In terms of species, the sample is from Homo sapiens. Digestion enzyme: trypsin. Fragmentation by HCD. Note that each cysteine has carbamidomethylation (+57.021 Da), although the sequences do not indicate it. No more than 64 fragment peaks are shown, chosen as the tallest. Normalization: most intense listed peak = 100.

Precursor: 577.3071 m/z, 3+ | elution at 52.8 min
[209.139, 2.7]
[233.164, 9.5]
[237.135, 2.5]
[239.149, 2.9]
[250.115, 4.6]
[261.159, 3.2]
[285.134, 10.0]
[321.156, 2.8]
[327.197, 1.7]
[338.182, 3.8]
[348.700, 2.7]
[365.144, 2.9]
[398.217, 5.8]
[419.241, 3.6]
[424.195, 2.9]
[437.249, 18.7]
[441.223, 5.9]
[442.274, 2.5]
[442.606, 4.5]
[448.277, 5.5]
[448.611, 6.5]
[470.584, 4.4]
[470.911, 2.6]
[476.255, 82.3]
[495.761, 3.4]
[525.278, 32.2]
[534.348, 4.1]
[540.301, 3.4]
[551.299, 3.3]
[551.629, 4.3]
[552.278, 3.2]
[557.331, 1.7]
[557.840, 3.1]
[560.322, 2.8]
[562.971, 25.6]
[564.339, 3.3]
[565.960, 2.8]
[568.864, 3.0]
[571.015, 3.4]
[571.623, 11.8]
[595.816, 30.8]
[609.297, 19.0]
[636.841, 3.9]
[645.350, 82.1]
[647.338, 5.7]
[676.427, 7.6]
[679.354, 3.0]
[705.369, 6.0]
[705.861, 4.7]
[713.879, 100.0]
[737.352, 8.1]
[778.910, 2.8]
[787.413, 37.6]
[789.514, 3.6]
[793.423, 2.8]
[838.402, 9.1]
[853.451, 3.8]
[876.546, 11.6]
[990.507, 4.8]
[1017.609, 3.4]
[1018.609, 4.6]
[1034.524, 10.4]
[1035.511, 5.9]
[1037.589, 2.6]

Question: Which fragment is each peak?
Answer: 338.18 y2 | 437.25 y3 | 552.28 y4 | 609.30 y5 | 737.35 y6 | 838.40 y7 | 1034.52 y9 | 595.82 y10^2 | 645.35 y11^2 | 713.88 y12^2 | 476.26 y12^3 | 787.41 y13^2 | 525.28 y13^3 | 441.22 b3 | 348.70 b5^2 | 647.34 b11^2 | 321.16 y2-NH3 | 419.24 y3-H2O | 636.84 y11-NH3^2 | 705.37 y12-NH3^2 | 209.14 internal-HV-CO | 237.14 internal-HV | 285.13 internal-FH | 540.30 internal-FHVR

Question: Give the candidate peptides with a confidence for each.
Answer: [Carbamyl]-LFHVRPVTQGDVYR
Probability correct: 0.99